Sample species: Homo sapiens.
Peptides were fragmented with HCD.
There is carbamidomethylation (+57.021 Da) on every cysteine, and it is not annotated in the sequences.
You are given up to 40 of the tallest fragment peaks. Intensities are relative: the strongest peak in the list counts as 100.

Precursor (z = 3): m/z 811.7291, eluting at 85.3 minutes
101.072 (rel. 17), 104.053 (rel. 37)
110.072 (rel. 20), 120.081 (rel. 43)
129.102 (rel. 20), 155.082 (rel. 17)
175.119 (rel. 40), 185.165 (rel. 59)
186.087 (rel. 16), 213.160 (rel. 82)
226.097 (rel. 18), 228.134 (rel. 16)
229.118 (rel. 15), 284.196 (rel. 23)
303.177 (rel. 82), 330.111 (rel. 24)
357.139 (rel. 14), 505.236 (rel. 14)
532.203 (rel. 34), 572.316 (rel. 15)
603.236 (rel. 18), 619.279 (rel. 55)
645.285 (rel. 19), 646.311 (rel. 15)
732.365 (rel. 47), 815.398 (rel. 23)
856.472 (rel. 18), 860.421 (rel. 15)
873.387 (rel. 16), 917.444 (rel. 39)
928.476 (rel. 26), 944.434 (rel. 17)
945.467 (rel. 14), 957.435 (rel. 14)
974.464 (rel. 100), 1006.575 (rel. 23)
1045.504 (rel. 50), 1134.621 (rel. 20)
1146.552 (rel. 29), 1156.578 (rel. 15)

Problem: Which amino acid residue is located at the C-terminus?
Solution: Residue: arginine (R).

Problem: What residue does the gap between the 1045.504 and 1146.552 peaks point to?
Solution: Observed 101.048, residue mass 101.048, matched to threonine (T).

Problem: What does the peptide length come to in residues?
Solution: It has 23 residues.

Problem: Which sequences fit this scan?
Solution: {"IVAPDGFDIIDMTAGGQINSDQR": "confident"}

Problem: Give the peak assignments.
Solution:
- 974.464: y9
- 213.160: b2
- 303.177: y2
- 185.165: a2
- 619.279: y5
- 1045.504: y10
- 732.365: y6
- 120.081: F immonium
- 175.119: y1
- 917.444: y8
- 104.053: M immonium
- 532.203: PDGFD internal
- 1146.552: y11
- 928.476: b9
- 284.196: b3
- 815.398: b8
- 645.285: PDGFDI internal
- 101.072: Q immonium
- 228.134: IN internal
- 186.087: GQ internal
- 229.118: DI internal
- 1156.578: b11
- 860.421: y7
- 957.435: y9-NH3
- 505.236: y4

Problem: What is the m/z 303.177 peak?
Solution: m/z 303.177 is y2: the last 2 residues (QR), charge 1+.

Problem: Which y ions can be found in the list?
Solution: y1, y2, y4, y5, y6, y7, y8, y9, y10 and y11.